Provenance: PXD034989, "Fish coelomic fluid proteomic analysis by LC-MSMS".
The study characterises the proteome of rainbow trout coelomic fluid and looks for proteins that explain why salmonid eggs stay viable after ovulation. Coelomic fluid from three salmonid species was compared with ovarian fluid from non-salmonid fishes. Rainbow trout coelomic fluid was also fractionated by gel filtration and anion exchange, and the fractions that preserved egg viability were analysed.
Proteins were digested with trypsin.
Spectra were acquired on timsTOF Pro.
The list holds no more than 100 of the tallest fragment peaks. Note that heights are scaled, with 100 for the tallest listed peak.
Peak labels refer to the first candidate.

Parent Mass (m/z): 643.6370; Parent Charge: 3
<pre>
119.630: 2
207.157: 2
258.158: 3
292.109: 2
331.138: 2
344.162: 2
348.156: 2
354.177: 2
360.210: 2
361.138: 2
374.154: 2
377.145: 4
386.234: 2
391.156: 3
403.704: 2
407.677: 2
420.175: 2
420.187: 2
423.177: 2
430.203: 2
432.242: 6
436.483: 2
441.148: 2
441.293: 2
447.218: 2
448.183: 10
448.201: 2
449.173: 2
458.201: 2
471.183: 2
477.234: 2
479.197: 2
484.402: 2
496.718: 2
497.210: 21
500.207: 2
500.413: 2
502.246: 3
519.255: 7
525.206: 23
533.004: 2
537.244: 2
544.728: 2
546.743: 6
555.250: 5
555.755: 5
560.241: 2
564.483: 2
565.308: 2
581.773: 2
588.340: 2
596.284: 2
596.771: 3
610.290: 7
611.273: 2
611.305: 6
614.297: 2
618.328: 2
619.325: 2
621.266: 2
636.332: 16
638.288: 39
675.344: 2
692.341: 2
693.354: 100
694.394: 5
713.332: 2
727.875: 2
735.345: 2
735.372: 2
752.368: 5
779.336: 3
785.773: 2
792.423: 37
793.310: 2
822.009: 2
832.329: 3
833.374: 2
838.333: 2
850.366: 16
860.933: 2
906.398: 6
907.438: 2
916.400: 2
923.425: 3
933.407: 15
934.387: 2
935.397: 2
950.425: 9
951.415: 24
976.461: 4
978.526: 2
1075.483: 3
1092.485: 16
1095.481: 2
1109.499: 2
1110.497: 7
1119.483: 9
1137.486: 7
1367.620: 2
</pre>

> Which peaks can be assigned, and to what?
{"y4": 432.242, "y6 +GF": 636.332, "y7 +G": 693.354, "y8 +V": 792.423, "y17(2+)": 907.438, "b5": 525.206, "b6 +L": 638.288, "b7 +P": 735.345, "b8 +D": 850.366, "b9 +T": 951.415, "b10 +W": 1137.486, "y6-H2O": 618.328, "y7-H2O": 675.344, "b6-NH3": 621.266, "b9-H2O": 933.407, "b9-NH3": 934.387, "b10-H2O": 1119.483, "b10-H2O(2+)": 560.241, "b16-H2O(2+)": 833.374, "a5": 497.210, "a6": 610.290, "a9": 923.425, "a10": 1109.499, "internal GGFD": 377.145}

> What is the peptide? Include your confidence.
DTNGHLPDTWVGGFDAVK, probability 90%